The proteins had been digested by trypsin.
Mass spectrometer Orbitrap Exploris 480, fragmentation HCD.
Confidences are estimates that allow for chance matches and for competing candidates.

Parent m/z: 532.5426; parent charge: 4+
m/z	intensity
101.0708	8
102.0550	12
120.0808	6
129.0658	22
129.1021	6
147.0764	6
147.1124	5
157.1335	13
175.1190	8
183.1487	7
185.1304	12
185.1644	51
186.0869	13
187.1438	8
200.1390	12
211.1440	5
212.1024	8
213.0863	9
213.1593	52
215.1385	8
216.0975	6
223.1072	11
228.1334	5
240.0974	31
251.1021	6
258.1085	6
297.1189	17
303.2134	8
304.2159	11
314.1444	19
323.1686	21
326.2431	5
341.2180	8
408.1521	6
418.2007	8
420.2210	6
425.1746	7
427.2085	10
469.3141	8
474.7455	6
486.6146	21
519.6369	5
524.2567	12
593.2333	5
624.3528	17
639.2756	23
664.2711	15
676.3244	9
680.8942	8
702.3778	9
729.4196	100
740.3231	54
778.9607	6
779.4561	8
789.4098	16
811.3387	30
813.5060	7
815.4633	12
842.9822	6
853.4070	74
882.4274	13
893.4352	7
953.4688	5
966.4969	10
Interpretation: EQGQQVPILVRPHPQTSGR
ID confidence: confident, 99%
Mods: none
Chemical formula: C91H151N31O28
Calculated monoisotopic mass: 2126.1345 Da
Mass error: +3.2 ppm
Matched intensity: 32%
Cleavages seen: 9 of 18
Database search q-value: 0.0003
Residues the ladder does not order: E1-Q2, G3-Q4, L9-H13, P14-Q15, T16-G18
Peak identities: 175.12 -> y1 +R; 420.22 -> y4 +TSG; 323.17 -> y6++ +PQ; 624.35 -> y11++; 680.89 -> y12++ +I; 729.42 -> y13++ +P; 486.61 -> y13+++; 778.96 -> y14++ +V; 519.64 -> y14+++; 842.98 -> y15++ +Q; 258.11 -> b2 +EQ; 240.10 -> b2-H2O; 297.12 -> b3-H2O; 425.17 -> b4-H2O; 102.06 -> a1; 314.14 -> internal QGQ; 101.07 -> immonium Q; 779.46 -> y14++ iso1
Likely interfering peptide: VLLTDTTM[+15.9949]R [z=2] - 213.16 -> b2; 326.24 -> b3; 639.28 -> y5; 740.32 -> y6; 853.41 -> y7; 966.50 -> y8